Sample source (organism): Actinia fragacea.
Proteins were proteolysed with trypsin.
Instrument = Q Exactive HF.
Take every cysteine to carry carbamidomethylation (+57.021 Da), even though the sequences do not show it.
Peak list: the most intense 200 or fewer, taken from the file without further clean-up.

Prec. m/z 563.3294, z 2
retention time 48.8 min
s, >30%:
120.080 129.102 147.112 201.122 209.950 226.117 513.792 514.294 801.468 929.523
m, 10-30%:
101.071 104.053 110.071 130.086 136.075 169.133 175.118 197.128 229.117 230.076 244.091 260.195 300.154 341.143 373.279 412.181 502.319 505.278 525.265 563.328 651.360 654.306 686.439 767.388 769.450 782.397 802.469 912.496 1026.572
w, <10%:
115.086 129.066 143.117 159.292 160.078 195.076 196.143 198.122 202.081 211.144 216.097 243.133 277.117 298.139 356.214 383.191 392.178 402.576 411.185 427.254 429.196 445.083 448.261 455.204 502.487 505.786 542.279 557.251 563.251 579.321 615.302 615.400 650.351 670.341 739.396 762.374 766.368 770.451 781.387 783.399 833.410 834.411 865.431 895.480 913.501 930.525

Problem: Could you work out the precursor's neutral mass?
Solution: 1124.644 Da, obtained as 2 × (m/z − 1.00728).

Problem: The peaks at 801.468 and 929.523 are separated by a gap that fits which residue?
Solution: The interval measures 128.055 and matches glutamine (Q), residue mass 128.059.

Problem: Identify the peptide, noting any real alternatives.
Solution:
* VPQDAIELLK [99%]

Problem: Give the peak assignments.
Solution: y1 147.112 | y2 260.195 | y3 373.279 | y4 502.319 | y5 615.400 | y6 686.439 | y7 801.468 | y8 929.523 | y9 1026.572 | y9++ 513.792 | b2 197.128 | y1-H2O 129.102 | y1-NH3 130.086 | y8-NH3 912.496 | y9-NH3++ 505.278 | a2 169.133 | precursor++ 563.328 | internal DAI 300.154 | internal PQD 341.143 | internal IEL 356.214 | internal PQDA 412.181 | internal AIEL 427.254 | internal DAIE 429.196 | internal PQDAI 525.265 | internal PQDAIE 654.306 | imm. Q 101.071 | y9++ iso1 514.294 | y7 iso1 802.469 | y8-NH3 iso1 913.501 | y8 iso1 930.525

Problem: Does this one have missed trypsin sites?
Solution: No missed sites.

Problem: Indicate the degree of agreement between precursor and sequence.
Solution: The calculated m/z is 563.3293, so the error is +0.1 ppm.

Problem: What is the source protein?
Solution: Glyoxylate reductase/hydroxypyruvate reductase (LOC116287637, A0A6P8H3Z9, Actinia tenebrosa), residues 11 to 20.

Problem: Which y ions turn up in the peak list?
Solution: y1, y2, y3, y4, y5, y6, y7, y8 and y9.